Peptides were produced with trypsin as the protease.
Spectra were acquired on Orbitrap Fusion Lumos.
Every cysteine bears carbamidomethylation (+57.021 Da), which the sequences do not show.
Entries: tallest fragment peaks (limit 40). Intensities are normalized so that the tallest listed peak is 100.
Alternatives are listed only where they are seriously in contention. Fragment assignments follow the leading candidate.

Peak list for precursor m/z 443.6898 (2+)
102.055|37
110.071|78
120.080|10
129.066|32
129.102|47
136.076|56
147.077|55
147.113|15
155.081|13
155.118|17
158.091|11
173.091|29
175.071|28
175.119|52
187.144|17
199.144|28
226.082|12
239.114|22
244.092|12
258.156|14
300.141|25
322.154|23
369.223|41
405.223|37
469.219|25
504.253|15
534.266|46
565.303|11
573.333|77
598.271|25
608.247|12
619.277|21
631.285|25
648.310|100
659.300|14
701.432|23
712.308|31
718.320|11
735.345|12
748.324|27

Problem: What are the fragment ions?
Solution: 102.055 is immonium E | 120.080 is immonium F | 147.077 is a2+ | 158.091 is y1-NH3+ | 175.071 is b2+ | 175.119 is y1+ | 258.156 is y2-CH4SO+ | 322.154 is y2+ | 405.223 is y3-CH4SO+ | 469.219 is y3+ | 534.266 is y4-CH4SO+ | 598.271 is y4+ | 648.310 is y5-CH4SO+ | 712.308 is y5+ | 735.345 is y6-CH4SO+

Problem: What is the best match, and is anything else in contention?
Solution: SSNEFM[Oxidation]R, probability 99%